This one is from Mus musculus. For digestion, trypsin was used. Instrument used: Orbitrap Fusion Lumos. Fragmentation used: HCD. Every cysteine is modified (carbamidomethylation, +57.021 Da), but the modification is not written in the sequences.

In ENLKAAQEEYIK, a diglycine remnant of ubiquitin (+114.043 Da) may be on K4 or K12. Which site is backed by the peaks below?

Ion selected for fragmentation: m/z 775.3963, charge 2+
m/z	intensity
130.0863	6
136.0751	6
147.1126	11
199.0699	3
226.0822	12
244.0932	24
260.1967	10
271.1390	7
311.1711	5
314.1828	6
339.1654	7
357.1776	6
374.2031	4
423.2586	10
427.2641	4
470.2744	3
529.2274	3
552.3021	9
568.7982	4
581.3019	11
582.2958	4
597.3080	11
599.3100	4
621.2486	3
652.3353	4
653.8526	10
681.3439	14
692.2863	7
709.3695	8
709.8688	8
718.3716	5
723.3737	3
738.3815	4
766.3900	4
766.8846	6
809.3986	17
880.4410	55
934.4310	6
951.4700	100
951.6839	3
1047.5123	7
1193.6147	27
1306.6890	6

Answer: K4 (ENLK(gg)AAQEEYIK). The ions y6 at 809.3986, y7 at 880.4410 and y8 at 951.4700 fit K4 and not K12.

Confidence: 99%
Peak assignments:
130.0863: y1-NH3
136.0751: Imm-Y
147.1126: y1
226.0822: b2-H2O
244.0932: b2
260.1967: y2
271.1390: internal-AAQ
314.1828: internal-K(gg)A
339.1654: b3-H2O
357.1776: b3
423.2586: y3
427.2641: internal-LK(gg)A
470.2744: internal-NLK(gg)
552.3021: y4
581.3019: b4-H2O
597.3080: y9(2+)
599.3100: b4
652.3353: b5-H2O
653.8526: y10(2+)
681.3439: y5
723.3737: b6-H2O
766.3900: p-H2O(2+)
766.8846: p-NH3(2+)
809.3986: y6
880.4410: y7
951.4700: y8
1193.6147: y9
1306.6890: y10